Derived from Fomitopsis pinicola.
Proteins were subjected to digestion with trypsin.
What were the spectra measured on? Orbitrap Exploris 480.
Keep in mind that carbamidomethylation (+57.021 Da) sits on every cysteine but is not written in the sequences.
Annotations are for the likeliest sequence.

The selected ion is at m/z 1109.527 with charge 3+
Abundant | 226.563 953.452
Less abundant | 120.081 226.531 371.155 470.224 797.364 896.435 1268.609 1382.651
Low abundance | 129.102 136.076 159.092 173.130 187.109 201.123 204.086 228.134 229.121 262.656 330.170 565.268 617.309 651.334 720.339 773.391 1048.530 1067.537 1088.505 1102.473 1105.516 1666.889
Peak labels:
953.452	y8
797.364	y6
120.081	imm F
1268.609	y11
896.435	y7
565.268	y4
1048.530	y9-H2O
330.170	int. DTI
ID: EKMDLIDLDEDTIDAEVLDSLGVTMENFR - 60%
Precursor neutral mass: 3325.559 Da